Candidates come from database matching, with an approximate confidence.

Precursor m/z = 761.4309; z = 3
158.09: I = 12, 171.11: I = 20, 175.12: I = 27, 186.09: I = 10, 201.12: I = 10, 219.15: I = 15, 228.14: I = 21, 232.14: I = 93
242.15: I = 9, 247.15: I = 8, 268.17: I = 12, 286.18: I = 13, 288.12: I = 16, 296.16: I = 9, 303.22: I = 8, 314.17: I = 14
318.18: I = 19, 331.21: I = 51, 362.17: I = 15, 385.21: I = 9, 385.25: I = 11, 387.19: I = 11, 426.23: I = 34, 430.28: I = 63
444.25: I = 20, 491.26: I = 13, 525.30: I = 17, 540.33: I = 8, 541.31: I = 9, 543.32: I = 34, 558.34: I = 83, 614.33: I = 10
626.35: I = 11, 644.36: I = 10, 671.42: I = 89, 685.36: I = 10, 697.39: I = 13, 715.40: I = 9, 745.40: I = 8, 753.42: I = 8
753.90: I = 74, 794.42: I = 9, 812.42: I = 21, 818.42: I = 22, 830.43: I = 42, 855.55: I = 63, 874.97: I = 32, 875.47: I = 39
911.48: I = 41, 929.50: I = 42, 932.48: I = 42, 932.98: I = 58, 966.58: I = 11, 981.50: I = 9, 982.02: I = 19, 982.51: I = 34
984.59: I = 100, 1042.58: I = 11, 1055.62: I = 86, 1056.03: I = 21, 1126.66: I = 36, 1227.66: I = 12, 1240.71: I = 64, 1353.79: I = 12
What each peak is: 984.59 is y8 | 232.14 is y2 | 671.42 is y6 | 1055.62 is y9 | 558.34 is y5 | 1240.71 is y11 | 855.55 is y7 | 430.28 is y4 | 331.21 is y3 | 929.50 is b9 | 830.43 is b8 | 911.48 is b9-18 | 1126.66 is y10 | 426.23 is b4-18 | 543.32 is b5 | 175.12 is y1 | 228.14 is internal-IN | 812.42 is b8-18 | 444.25 is b4 | 525.30 is b5-18 | 288.12 is internal-TAD | 314.17 is b6-17^2+ | 286.18 is internal-TK[Propionyl] | 697.39 is b7-18 | 268.17 is internal-TK[Propionyl]-18 | 1353.79 is y12 | 158.09 is y1-17 | 1227.66 is b12 | 387.19 is internal-VTAD | 385.25 is internal-TK[Propionyl]V | 1042.58 is b10 | 966.58 is y8-18 | 626.35 is b6-18 | 201.12 is internal-VT | 644.36 is b6 | 614.33 is b12^2+ | 186.09 is internal-NA | 541.31 is y5-17 | 715.40 is b7 | 385.21 is internal-AEK[Propionyl] | 242.15 is internal-LQ
First choice: SATK[Propionyl]VTADVINAAEK[Propionyl]LQVVGR
Certainty: fairly high, 90%
Modifications: propionylation on K4 and propionylation on K15
Theoretical neutral mass: 2281.2642 Da
Explained intensity: 72%
Backbone bonds with an ion: 17 of 20
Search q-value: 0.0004
Species: Homo sapiens
Observed mass: 2281.271 Da
Order taken from the database: S1-K4

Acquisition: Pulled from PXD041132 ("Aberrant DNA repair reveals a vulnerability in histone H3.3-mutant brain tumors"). The sample originates from Homo sapiens. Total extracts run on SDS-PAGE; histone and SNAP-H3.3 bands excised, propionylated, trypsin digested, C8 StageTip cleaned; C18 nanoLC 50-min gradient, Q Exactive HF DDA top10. Sample conditions: strain: U2OS; material: cells (histone gel bands from total extract). The protease used was trypsin. Instrument = Q Exactive HF; fragmentation = HCD.